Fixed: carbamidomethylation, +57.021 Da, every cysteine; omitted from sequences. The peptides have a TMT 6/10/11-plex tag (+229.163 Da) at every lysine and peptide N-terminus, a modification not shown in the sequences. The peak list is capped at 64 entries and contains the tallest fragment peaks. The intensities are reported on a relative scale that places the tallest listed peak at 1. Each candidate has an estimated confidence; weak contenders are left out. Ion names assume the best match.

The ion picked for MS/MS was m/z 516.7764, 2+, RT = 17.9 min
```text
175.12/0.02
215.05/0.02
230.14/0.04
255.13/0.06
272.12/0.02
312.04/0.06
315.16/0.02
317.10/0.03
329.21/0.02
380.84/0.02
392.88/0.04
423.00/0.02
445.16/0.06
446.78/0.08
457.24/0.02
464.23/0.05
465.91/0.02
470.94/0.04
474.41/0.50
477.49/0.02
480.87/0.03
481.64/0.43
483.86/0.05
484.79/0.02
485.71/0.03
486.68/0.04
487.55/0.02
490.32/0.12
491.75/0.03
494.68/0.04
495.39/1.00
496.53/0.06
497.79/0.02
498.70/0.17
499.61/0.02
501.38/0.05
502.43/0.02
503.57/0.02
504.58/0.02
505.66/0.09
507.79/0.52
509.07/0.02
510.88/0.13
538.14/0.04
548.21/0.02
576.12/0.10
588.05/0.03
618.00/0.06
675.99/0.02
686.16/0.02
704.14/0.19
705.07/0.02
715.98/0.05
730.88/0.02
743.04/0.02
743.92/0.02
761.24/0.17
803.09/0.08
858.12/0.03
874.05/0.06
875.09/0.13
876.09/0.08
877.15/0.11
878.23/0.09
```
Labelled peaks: 329.21 (y3 +GPR), 457.24 (y4 +Q), 588.05 (y5 +M), 317.10 (b1 +S), 445.16 (b2 +Q), 576.12 (b3 +M), 704.14 (b4 +Q), 761.24 (b5 +G), 312.04 (y3-NH3), 686.16 (b4-H2O), 507.79 (prec-H2O++), 705.07 (b4 isotope)
Candidate sequences:
#1 SQMQGPR (confidence 0.99)
Error: -0.2 ppm | Intensity explained: 23% | Backbone bonds with an ion: 5 of 6 | Organism: Mus musculus | Observed mass: 1031.538 Da | Order not fixed by the main ion series: P6-R7

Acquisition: The biological material was derived from Mus musculus. Cleaved with trypsin. MS2 fragmentation method: CID. Fragment tolerance: 0.5 m/z.